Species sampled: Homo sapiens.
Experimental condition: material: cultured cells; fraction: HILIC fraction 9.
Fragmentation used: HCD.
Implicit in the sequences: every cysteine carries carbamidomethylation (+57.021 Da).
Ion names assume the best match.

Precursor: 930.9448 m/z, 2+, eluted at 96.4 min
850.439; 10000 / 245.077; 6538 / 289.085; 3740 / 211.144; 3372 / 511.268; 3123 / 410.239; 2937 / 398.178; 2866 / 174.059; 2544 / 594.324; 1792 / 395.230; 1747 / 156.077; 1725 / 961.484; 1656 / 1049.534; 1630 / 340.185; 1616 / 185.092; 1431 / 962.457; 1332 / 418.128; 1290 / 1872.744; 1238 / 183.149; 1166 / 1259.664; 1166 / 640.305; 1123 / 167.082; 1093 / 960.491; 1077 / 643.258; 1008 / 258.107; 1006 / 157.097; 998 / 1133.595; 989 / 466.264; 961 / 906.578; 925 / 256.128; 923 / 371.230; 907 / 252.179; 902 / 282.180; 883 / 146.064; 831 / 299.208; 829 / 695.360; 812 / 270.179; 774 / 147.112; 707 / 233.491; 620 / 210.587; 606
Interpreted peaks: {"y1": 156.077, "y3": 398.178, "y4": 511.268, "y5": 640.305, "y7": 850.439, "y9": 1049.534, "y11": 1259.664, "b1": 174.059, "b2": 289.085, "b3": 418.128, "y8-H2O": 960.491, "y8-NH3": 961.484, "a1": 146.064, "internal PS-CO": 157.097, "internal PS-H2O": 167.082, "internal PL-CO": 183.149, "internal PS": 185.092, "internal PL": 211.144, "internal DE": 245.077, "internal PLA": 282.180, "internal PLE": 340.185, "internal PSPL": 395.230, "internal PLAQ": 410.239, "internal PSPLA": 466.264, "internal PSPLAQ": 594.324}
ID: (ac)-MDEPSPLAQPLELNQH
Estimated probability: 99%
Other candidates: n/a
Modified residues: acetylation on the N-terminus; Formula: C80H125N21O28S; Calculated monoisotopic mass: 1859.8724 Da; Precursor mass error: +1.4 ppm; Bonds covered: 10 of 15; Measured neutral mass: 1859.875 Da; Order not shown by the fragments: P4-S5, P6-L7, A8-Q9, P10-L11, N14-Q15